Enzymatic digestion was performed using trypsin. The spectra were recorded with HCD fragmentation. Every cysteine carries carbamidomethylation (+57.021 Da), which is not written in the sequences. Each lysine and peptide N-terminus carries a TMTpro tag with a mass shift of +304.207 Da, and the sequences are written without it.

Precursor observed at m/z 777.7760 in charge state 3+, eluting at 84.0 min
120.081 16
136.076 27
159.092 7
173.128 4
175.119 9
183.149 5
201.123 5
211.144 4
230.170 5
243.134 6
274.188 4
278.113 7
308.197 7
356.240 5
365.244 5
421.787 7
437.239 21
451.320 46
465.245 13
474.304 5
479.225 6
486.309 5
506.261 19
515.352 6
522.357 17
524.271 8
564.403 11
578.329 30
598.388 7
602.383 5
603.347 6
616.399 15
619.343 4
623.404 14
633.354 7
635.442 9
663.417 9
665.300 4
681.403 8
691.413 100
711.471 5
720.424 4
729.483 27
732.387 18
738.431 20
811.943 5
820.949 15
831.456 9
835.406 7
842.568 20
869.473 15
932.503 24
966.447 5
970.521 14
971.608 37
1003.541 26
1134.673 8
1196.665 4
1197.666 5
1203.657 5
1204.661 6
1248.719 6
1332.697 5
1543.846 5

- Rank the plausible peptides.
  {"PLTLLEYNLTMDTAK": "very high"}

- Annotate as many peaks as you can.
  136.076	immonium Y
451.320	y1
515.352	b2
522.357	y2
598.388	b3-H2O
616.399	b3
623.404	y3
711.471	b4-H2O
720.424	y4-H2O
729.483	b4
738.431	y4
842.568	b5
869.473	y5
970.521	y6
971.608	b6
1134.673	b7
1248.719	b8

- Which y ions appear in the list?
  y1, y2, y3, y4, y5 and y6.